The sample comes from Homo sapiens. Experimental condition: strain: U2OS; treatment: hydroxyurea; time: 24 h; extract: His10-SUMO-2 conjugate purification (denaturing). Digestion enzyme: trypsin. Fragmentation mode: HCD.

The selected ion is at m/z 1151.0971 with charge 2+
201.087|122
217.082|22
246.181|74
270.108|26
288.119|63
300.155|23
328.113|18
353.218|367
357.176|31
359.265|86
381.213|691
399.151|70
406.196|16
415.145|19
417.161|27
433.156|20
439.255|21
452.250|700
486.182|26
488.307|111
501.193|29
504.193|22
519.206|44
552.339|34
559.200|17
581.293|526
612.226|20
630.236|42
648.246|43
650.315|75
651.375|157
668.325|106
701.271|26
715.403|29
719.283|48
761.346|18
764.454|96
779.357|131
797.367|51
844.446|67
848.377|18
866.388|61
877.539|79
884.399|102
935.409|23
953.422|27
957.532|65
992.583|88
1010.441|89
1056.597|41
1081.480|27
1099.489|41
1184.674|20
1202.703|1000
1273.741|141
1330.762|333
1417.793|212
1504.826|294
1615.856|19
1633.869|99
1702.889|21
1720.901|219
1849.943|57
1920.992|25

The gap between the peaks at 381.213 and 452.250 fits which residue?
Gap of 71.037 observed, consistent with residue mass 71.037 for alanine (A).

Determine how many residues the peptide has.
Residues: 22.

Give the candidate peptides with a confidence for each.
[-17.0265]-QLGVAESESSGAPIDLLYELVK
Posterior probability: 0.99

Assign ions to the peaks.
246.181 (y2), 359.265 (y3), 488.307 (y4), 651.375 (y5), 764.454 (y6), 877.539 (y7), 1202.703 (y10), 1273.741 (y11), 1330.762 (y12), 1417.793 (y13), 1504.826 (y14), 1633.869 (y15), 1720.901 (y16), 1849.943 (y17), 1920.992 (y18), 381.213 (b4), 452.250 (b5), 581.293 (b6), 668.325 (b7), 797.367 (b8), 884.399 (b9), 1099.489 (b12), 1615.856 (y15-H2O), 1702.889 (y16-H2O), 650.315 (b7-H2O), 779.357 (b8-H2O), 866.388 (b9-H2O), 953.422 (b10-H2O), 1010.441 (b11-H2O), 1081.480 (b12-H2O), 353.218 (a4), 201.087 (AE internal), 217.082 (ES internal), 270.108 (AES-H2O internal), 288.119 (AES internal), 300.155 (VAE internal), 357.176 (GVAE internal), 406.196 (LYE internal), 417.161 (AESE internal), 433.156 (ESES internal), 439.255 (PIDL internal), 552.339 (PIDLL internal), 715.403 (PIDLLY internal)